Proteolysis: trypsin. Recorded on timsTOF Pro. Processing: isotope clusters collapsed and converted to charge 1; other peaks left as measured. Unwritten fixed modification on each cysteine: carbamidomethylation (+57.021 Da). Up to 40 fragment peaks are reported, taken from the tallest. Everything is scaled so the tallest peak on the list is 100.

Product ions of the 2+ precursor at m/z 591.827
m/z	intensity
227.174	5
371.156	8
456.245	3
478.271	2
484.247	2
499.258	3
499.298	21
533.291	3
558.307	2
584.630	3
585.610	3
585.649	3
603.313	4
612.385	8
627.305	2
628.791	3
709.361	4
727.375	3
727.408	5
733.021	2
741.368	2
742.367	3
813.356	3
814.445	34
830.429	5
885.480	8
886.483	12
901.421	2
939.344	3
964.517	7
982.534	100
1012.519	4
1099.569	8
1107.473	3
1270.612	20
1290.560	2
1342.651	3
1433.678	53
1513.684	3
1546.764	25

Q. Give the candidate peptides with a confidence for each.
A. SIPASDLPQVR
Assignment confidence: 0.99

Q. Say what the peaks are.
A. y4 at 499.298; y5 at 612.385; y6 at 727.408; y7 at 814.445; y8 at 885.480; y9 at 982.534; b5 at 456.245; y9-H2O at 964.517; internal PASD at 371.156

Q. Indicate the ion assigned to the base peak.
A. m/z 982.534 is due to y9, that is, the last 9 residues (PASDLPQVR), charge 1+.

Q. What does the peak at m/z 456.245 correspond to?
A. The peak at m/z 456.245 comes from b5, that is, the first 5 residues (SIPAS), charge 1+.